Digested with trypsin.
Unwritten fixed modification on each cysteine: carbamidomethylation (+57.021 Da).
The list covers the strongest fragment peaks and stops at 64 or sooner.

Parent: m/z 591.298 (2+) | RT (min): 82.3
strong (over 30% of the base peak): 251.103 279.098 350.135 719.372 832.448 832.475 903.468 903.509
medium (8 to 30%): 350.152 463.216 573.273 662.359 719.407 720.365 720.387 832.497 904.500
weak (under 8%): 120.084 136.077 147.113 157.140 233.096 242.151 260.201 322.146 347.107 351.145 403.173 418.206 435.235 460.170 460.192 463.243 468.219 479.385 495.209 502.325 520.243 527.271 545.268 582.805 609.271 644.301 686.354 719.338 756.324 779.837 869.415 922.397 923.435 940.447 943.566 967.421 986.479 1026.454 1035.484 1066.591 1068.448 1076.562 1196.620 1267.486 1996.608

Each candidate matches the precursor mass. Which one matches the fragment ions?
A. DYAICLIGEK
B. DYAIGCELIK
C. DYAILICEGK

The answer is B, DYAIGCELIK. Compare the matched b and y ions: 8 for A, 13 for B and 8 for C.

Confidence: 99%
Labelled peaks: Y immonium at 136.077, y1 at 147.113, int. AIG at 242.151, a2 at 251.103, y2 at 260.201, b2 at 279.098, a3 at 322.146, b3 at 350.135, b4 at 463.216, y4 at 502.325, b5 at 520.243, y5 at 662.359, y6 at 719.372, y7 at 832.448, y8 at 903.509, b8 at 922.397, b9 at 1035.484